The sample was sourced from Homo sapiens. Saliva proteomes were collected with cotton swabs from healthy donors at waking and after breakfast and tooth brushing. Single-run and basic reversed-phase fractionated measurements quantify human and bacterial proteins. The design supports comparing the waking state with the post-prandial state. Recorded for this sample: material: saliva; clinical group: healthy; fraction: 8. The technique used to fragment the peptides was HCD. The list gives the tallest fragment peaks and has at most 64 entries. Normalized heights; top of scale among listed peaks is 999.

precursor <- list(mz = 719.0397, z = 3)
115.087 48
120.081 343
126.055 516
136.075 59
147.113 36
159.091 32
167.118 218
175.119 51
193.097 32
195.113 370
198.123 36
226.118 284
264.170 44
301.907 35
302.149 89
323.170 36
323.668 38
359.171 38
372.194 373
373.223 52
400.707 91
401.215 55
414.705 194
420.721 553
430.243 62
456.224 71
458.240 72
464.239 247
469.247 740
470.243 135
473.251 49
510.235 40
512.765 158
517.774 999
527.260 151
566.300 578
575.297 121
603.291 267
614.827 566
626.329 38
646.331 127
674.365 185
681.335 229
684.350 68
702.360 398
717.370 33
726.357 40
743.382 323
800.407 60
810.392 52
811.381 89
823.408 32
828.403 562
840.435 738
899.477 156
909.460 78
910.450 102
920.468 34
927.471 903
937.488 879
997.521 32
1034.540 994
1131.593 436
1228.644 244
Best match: PQPFGPGFVPPPPPPPYGPGR
Estimated confidence: 0.99
Formula: C106H147N25O24 | Calculated mass: 2154.1051 Da | Mass error: -3.6 ppm | Intensity explained: 83% | Bond coverage: 14 of 20 | Protein's organism: Homo sapiens | Measured neutral mass: 2154.097 Da
Matched peaks:
mz,ion
175.12,y1
646.33,y6
323.67,y6++
743.38,y7
372.19,y7++
840.44,y8
420.72,y8++
937.49,y9
469.25,y9++
1034.54,y10
517.77,y10++
1131.59,y11
566.30,y11++
1228.64,y12
614.83,y12++
226.12,b2
323.17,b3
470.24,b4
527.26,b5
681.34,b7
828.40,b8
927.47,b9
726.36,y7-NH3
823.41,y8-NH3
920.47,y9-NH3
510.24,b5-NH3
810.39,b8-H2O
811.38,b8-NH3
909.46,b9-H2O
910.45,b9-NH3
198.12,a2
800.41,a8
899.48,a9
167.12,int PP-CO
195.11,int PP
302.15,int PFG
359.17,int FGPG
401.22,int PGFV
456.22,int PFGPG
603.29,int PFGPGF
120.08,imm F
136.08,imm Y